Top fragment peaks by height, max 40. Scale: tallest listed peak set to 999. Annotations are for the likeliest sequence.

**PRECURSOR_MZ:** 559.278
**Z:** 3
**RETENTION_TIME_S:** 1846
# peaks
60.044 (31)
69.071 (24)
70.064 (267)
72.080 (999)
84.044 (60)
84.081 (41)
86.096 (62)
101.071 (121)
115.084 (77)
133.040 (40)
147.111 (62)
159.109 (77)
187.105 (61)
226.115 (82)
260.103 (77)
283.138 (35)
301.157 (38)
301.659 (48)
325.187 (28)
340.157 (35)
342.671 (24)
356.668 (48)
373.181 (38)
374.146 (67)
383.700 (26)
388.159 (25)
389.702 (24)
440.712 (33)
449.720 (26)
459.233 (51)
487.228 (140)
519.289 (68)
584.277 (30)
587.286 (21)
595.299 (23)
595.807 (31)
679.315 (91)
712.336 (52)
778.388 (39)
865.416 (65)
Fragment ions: 147.111 is y1, 519.289 is y4, 679.315 is y5, 340.157 is y5++, 778.388 is y6, 389.702 is y6++, 865.416 is y7, 595.299 is y10++, 260.103 is b2, 374.146 is b3, 487.228 is b4, 584.277 is b5, 712.336 is b6, 459.233 is a4, 187.105 is int(VS), 226.115 is int(PQ), 373.181 is int(PFQ), 388.159 is int(C(+57.02)NI), 60.044 is S immonium, 70.064 is P immonium, 72.080 is V immonium, 84.044 is Q-NH3 immonium, 84.081 is K-NH3 immonium, 86.096 is L/I immonium, 101.071 is Q immonium
Peptide matches:
- VC(+57.02)NIPQVSVC(+57.02)PFQK (confident, 99%)
Modifications: carbamidomethylation on C2 and carbamidomethylation on C10 | Chemical formula: C73H118N20O21S2 | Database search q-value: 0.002 | Stretches of unproven order: V1-C2, P11-Q13

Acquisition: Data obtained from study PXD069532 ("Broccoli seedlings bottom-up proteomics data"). Organism of origin: Brassica oleracea var. italica. Sample details: material: seedlings. Protease: trypsin. These are HCD spectra acquired on 6550 iFunnel Q-TOF LC/MS.